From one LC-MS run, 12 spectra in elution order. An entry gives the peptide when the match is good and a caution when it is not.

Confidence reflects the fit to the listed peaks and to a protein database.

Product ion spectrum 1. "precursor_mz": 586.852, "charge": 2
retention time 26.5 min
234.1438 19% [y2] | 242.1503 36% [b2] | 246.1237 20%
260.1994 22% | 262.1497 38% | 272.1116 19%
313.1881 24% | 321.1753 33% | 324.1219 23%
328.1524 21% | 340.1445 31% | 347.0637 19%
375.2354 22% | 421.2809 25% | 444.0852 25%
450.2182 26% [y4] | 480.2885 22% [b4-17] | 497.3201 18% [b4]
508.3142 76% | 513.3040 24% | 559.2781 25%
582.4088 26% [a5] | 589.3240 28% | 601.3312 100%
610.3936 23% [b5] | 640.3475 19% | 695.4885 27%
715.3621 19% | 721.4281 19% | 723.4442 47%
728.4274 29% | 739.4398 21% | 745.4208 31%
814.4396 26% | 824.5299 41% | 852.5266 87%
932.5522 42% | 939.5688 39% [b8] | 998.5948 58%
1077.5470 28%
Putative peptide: QIVRLISESK
Estimated confidence: 0.75
Competing matches: none

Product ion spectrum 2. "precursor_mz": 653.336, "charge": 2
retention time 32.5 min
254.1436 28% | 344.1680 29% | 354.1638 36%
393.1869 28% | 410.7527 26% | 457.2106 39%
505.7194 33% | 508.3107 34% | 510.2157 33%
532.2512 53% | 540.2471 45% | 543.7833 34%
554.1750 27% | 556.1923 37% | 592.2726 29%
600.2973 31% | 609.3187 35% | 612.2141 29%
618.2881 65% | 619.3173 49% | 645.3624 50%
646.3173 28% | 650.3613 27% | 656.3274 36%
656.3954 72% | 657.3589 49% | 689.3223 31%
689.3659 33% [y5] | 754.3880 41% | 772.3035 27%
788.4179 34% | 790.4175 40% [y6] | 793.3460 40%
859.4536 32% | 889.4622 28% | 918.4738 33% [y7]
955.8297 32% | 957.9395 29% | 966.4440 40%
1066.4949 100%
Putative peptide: VGETQTWQLSR with an M+1 precursor
Estimated confidence: 0.75
Competing matches: none

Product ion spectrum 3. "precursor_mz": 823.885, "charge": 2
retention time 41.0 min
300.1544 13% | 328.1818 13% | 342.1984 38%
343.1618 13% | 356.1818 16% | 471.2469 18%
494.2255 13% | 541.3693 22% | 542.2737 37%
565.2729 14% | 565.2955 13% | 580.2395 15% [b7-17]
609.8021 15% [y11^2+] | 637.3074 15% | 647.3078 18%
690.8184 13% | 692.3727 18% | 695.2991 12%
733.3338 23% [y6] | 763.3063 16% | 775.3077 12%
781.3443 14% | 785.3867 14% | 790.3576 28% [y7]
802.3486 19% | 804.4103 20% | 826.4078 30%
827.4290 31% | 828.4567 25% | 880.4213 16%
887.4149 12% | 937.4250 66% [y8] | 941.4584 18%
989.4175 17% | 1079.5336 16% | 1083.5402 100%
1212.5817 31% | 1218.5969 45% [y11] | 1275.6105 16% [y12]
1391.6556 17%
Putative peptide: AANN[Deamidated]GPALFGEVDNEK
Estimated confidence: 0.75
Competing matches: AAN[Deamidated]NGPALFGEVDNEK [0.15]
Same sequence; the site is what is uncertain.

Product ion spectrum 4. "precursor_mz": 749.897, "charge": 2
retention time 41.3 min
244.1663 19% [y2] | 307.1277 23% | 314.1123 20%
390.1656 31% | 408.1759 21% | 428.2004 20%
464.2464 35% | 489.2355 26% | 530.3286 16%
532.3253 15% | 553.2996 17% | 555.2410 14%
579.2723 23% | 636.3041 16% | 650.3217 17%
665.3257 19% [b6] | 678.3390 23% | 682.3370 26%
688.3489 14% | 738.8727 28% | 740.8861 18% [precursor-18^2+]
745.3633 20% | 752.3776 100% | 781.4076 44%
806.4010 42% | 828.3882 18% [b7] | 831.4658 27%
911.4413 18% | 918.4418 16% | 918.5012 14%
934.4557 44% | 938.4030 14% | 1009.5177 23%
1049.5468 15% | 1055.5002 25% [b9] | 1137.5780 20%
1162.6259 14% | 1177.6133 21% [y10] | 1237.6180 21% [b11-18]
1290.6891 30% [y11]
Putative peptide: HAIEDVYNISLPK
Estimated confidence: 0.99
Competing matches: none
Modifications: none
Elemental formula: C68H107N17O21
Bonds covered: 6 of 12
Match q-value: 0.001
Stretches of unproven order: H1-A2, E4-V6, N8-I9, S10-L11, P12-K13

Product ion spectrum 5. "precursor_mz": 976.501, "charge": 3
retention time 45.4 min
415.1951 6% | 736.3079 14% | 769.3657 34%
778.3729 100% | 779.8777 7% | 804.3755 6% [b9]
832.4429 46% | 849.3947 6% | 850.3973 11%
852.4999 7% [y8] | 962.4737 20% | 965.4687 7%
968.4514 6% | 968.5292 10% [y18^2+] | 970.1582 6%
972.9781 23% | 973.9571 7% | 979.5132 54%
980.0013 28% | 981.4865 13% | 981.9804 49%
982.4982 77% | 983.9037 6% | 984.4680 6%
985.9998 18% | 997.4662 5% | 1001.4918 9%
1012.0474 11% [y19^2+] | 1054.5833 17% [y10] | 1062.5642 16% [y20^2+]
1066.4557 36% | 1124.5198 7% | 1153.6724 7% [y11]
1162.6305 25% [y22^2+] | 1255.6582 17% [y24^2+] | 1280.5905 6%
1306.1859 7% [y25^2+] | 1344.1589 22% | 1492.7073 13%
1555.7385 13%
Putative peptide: SASATGESLTSEQQNGLLVTTASPHSLLK
Estimated confidence: 0.90
Competing matches: none
Modifications: none
Elemental formula: C123H207N35O47
Bonds covered: 9 of 28
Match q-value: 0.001
Stretches of unproven order: S1-A4, G6-E7, S8-L9, E12-L18, A22-K29

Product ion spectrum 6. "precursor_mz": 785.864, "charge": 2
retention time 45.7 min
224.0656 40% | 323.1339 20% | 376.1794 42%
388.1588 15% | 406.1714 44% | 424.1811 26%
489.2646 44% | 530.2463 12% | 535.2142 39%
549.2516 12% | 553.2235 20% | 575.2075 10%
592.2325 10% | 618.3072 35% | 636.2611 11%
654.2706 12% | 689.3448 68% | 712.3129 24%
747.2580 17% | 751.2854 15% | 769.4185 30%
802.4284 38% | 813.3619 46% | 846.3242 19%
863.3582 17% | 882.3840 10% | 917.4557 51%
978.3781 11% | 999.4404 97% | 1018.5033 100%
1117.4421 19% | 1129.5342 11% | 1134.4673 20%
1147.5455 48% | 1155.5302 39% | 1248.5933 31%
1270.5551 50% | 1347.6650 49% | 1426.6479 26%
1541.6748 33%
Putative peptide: none found

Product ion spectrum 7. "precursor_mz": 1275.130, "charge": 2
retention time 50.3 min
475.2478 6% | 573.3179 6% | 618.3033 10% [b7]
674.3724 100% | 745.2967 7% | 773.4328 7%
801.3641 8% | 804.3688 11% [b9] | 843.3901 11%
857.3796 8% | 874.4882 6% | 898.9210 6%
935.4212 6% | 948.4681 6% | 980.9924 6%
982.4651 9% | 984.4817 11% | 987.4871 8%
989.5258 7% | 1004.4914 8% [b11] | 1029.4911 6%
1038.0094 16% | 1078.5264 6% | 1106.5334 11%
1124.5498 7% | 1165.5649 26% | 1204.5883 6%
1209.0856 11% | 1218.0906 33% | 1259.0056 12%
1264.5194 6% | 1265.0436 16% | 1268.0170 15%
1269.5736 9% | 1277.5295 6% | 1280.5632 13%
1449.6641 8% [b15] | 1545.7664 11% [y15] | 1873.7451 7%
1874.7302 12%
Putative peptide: VTSASATGESLTSEQQNGLLVTTASP
Estimated confidence: 0.60
Competing matches: none

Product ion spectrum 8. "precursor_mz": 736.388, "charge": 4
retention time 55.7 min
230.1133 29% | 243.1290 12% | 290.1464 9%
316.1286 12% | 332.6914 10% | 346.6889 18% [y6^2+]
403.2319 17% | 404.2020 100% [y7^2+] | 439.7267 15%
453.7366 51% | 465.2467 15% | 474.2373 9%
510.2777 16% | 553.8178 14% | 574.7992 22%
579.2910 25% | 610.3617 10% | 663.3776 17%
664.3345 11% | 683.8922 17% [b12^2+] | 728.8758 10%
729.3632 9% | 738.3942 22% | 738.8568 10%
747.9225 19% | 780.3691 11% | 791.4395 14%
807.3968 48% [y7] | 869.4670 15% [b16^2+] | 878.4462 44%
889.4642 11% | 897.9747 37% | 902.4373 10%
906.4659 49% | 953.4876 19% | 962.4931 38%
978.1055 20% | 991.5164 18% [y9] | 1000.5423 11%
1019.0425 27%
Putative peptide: ALNPIRQTRTSQAEGNTIAIDSELICK
Estimated confidence: 0.60
Competing matches: none

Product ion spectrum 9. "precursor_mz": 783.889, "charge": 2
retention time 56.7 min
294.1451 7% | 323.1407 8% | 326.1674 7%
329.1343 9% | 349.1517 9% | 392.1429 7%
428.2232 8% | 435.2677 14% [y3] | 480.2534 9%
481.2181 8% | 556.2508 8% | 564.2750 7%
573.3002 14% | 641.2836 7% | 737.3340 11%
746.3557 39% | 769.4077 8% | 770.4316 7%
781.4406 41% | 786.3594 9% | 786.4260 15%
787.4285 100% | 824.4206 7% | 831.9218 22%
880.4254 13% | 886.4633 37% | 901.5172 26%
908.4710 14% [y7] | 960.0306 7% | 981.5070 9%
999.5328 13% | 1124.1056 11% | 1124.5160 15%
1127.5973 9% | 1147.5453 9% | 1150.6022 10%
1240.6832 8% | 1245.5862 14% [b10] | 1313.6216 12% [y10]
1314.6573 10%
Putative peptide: [Delta:H(2)C(2)]-ARFEELNMDLFR
Estimated confidence: 0.30
Competing matches: none

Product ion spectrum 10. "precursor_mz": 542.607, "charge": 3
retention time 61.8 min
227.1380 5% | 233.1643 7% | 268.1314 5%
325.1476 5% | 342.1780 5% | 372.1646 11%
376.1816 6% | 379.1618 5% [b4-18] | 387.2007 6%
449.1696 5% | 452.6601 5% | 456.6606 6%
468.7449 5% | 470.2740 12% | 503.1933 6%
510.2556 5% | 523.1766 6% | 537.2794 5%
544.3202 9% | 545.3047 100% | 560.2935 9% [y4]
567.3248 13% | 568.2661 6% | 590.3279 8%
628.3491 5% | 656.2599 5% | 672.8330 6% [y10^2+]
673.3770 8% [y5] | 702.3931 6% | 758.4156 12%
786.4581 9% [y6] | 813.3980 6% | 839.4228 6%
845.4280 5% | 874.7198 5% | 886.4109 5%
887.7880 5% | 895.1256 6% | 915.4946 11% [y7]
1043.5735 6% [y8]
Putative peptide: SPPDWQEILTHFR
Estimated confidence: 0.90
Competing matches: none
Modifications: none
Elemental formula: C75H108N20O21
Bonds covered: 6 of 12
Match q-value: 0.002
Source protein: ABC transporter E family member 2 (ABCE2, Q8LPJ4)
Protein positions: 136-148
Stretches of unproven order: S1-P3, D4-W5, T10-R13

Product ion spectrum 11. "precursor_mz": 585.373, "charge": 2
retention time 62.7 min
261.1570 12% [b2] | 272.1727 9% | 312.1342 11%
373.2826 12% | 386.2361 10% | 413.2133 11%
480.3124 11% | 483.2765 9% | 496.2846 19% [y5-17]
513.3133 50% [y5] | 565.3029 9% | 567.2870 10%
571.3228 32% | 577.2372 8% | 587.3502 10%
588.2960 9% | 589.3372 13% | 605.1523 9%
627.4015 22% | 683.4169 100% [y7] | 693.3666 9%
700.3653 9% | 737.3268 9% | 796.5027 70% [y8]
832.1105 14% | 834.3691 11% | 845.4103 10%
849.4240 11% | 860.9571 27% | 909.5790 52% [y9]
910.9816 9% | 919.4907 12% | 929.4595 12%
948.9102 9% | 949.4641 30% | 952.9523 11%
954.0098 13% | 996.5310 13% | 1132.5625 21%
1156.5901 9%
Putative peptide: LFLLGIGPALR
Estimated confidence: 0.90
Competing matches: none
Modifications: none
Elemental formula: C57H96N14O12
Bonds covered: 4 of 10
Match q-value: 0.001
Stretches of unproven order: L1-F2, G5-I6, G7-R11

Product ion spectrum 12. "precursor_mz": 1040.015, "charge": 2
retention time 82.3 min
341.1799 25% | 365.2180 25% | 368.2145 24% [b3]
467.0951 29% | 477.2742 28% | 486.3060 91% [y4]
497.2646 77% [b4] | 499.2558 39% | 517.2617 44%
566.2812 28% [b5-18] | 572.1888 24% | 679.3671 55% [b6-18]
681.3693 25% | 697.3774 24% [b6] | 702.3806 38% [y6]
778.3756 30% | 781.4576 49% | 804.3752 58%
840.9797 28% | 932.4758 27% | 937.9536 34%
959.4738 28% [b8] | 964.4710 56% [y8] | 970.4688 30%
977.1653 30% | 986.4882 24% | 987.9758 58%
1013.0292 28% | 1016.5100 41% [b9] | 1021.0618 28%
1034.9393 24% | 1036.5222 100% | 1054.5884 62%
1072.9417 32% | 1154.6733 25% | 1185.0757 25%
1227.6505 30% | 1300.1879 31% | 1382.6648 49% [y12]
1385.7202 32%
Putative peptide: [Delta:H(2)C(2)]-VEIESLFDGVDFSEPLTR
Estimated confidence: 0.40
Competing matches: none

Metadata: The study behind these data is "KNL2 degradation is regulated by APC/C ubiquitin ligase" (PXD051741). Source organism: Arabidopsis thaliana. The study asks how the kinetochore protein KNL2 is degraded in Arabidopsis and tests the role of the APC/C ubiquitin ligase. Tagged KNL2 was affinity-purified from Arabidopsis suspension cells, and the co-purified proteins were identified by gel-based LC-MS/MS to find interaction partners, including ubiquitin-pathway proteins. Recorded for this sample: extract: IgG bead affinity purification, in-gel tryptic digest. Digestion of the proteins employed trypsin. Which instrument? maXis.